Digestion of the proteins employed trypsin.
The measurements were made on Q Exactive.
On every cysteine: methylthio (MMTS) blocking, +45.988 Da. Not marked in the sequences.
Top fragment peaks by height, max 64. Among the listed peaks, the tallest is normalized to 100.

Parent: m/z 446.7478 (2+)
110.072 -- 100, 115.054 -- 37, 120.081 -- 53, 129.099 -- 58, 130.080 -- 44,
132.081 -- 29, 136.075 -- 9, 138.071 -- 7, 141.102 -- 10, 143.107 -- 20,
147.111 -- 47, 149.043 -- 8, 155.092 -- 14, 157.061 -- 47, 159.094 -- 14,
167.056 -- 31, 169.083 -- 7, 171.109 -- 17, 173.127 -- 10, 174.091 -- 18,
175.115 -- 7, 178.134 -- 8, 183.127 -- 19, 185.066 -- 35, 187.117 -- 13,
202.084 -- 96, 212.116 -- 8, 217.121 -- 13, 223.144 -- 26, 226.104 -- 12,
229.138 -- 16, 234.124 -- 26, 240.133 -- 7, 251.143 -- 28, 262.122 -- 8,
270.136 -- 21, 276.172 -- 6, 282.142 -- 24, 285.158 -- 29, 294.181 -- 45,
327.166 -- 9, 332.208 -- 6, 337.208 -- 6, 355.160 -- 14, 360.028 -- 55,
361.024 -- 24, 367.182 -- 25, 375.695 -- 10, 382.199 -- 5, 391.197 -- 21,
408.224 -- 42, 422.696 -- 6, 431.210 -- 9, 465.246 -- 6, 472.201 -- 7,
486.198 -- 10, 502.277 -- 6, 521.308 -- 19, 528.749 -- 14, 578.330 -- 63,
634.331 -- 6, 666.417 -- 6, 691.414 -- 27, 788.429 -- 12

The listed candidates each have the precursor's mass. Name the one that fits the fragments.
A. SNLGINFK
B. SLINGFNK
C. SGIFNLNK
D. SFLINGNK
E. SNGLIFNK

A.

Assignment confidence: secure
Peak identities: y1+ (147.111), y2+ (294.181), y3+ (408.224), y4+ (521.308), y5+ (578.330), y6+ (691.414), b2+ (202.084), y2-H2O+ (276.172), y3-NH3+ (391.197), y7-NH3+ (788.429), b4-NH3+ (355.160), int NLG (285.158), Imm-F (120.081)